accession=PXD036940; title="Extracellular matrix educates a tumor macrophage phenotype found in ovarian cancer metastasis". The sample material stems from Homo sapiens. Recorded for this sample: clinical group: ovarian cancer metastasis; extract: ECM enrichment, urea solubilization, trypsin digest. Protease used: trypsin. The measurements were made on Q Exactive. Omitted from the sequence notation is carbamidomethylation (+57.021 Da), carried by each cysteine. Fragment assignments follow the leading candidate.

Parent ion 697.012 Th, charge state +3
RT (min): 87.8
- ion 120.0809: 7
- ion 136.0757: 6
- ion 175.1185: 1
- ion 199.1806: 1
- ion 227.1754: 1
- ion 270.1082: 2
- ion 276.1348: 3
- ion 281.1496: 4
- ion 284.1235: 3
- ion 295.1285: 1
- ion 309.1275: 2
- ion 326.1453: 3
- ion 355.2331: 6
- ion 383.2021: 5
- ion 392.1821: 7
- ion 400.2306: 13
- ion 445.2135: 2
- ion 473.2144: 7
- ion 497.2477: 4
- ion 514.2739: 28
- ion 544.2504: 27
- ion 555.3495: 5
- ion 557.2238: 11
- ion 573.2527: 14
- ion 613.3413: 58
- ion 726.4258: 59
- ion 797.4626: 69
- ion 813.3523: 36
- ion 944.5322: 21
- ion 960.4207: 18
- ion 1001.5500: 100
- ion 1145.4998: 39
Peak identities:
mz,ion
175.1185,y1 +R
400.2306,y3 +PQ
514.2739,y4 +N
613.3413,y5 +V
726.4258,y6 +L
797.4626,y7 +A
944.5322,y8 +F
1001.5500,y9 +G
326.1453,b3 +STH
473.2144,b4 +F
544.2504,b5 +A
813.3523,b8 +PGD
960.4207,b9 +F
1145.4998,b11 +QG
573.2527,b11^2+
383.2021,y3-17
497.2477,y4-17
270.1082,int(PGD)
276.1348,int(FQ)
120.0809,imm. F
Putative peptide: STHFAPGDFQGFALVNPQR
ID confidence: near certain, 99%
PTMs: none
Calculated mass: 2088.0177 Da
Bond coverage: 13 of 18
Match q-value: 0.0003
Source protein: Basement membrane-specific heparan sulfate proteoglycan core protein (HSPG2, P98160)
Residues: 1345-1363
Order taken from the database: S1-H3, P6-D8, P17-Q18